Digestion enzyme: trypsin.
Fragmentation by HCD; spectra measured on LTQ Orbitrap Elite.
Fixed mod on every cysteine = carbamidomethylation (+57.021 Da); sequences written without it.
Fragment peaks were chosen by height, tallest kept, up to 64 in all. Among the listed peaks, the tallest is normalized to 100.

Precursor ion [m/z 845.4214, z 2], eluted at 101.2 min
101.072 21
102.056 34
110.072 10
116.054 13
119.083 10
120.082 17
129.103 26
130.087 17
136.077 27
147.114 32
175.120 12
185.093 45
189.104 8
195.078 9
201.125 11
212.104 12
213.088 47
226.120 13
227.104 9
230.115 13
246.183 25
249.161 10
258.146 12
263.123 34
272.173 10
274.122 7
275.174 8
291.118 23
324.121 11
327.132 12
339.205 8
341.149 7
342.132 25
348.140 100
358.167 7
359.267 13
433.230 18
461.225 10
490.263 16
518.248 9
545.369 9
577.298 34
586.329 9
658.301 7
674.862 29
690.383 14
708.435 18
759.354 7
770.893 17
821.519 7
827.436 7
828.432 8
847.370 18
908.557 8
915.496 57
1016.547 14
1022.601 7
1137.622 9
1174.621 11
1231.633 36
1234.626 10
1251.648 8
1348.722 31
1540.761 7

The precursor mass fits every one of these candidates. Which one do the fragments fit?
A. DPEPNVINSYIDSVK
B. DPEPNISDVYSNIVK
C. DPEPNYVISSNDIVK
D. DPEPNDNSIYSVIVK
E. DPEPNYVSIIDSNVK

Answer: D
For the b and y ions, the match counts are 8 for A, 9 for B, 9 for C, 13 for D and 8 for E.

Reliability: high
Marked peaks: imm(E) 102.056; y1-H2O 129.103; y1-NH3 130.087; imm(Y) 136.077; y1 147.114; a2 185.093; b2-H2O 195.078; b2 213.088; y2 246.183; b3-H2O 324.121; int. PND 327.132; int. EPN 341.149; b3 342.132; y3 359.267; y5 545.369; y12++ 674.862; y6 708.435; y7 821.519; y8 908.557; y9 1022.601; y10 1137.622; y12 1348.722